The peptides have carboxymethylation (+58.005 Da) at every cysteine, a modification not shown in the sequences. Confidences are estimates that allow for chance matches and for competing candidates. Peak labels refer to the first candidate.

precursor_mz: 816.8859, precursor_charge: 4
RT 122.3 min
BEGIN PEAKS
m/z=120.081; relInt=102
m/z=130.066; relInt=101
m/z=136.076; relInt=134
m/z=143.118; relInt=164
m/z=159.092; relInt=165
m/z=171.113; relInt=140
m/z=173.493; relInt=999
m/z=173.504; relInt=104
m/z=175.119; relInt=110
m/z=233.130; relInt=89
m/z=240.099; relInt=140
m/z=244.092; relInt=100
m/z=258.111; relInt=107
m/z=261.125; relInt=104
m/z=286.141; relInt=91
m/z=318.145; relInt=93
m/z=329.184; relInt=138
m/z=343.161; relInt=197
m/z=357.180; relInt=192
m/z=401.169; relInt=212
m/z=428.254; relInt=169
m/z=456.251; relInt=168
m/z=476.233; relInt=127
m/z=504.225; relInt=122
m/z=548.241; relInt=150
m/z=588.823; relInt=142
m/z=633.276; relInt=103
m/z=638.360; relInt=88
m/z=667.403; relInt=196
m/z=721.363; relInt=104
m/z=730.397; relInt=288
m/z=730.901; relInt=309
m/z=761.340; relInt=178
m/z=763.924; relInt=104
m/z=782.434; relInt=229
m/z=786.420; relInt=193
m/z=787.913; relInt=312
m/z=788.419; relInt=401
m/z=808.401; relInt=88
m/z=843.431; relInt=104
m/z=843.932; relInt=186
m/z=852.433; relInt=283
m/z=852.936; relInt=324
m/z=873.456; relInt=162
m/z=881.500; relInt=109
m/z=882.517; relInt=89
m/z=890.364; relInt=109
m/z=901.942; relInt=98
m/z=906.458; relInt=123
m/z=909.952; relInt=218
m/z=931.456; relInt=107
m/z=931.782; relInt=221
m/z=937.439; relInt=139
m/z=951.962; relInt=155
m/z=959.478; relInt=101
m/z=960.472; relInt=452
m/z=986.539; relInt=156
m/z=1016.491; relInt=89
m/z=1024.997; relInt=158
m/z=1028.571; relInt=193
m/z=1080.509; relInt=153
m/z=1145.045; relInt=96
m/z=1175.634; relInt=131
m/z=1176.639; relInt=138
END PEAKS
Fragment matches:
- 175.12: y1 +R
- 667.40: y5
- 782.43: y6 +D
- 881.50: y7 +V
- 1028.57: y8 +F
- 1175.63: y9 +F
- 730.40: y12^2 +GQV
- 787.91: y13^2 +N[Deamidated]
- 852.43: y14^2 +E
- 909.95: y15^2 +D
- 960.47: y16^2 +T
- 1025.00: y17^2 +E
- 171.11: b2 +VA
- 343.16: b4 +GD
- 456.25: b5 +L
- 959.48: b9
- 843.43: y14-18^2
- 843.93: y14-17^2
- 951.96: y16-17^2
- 1016.49: y17-17^2
- 1080.51: y18-17^2
- 1145.05: y19-17^2
- 143.12: a2
- 428.25: a5
- 233.13: internal-PY-28
- 240.10: internal-EQ-18
- 244.09: internal-AGD
- 258.11: internal-EQ
- 261.13: internal-PY
- 286.14: internal-GDL
- 318.15: internal-PYG
- 357.18: internal-AGDL
- 504.23: internal-PYGW
- 120.08: F immonium
- 136.08: Y immonium
- 159.09: W immonium
- 730.90: y12^2+i
- 788.42: y13^2+i
- 852.94: y14^2+i
- 1176.64: y9+i
Sequence: VAGDLPYGWEQETDEN[Deamidated]GQVFFVDHINKR [probable, 95%]
Elemental formula: C146H210N38O48; Monoisotopic mass: 3263.5160 Da; Explained intensity: 63%; Backbone bonds with an ion: 16 of 27; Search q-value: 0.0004; Protein: WW domain-containing oxidoreductase (WWOX, Q9NZC7); Position in protein: 55-82

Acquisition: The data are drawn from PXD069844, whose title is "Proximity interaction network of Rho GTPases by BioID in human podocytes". Organism of origin: Homo sapiens. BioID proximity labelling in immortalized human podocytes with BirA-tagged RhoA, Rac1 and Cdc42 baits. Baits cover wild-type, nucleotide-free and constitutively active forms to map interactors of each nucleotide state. Cleaved with trypsin. Run on Orbitrap Fusion.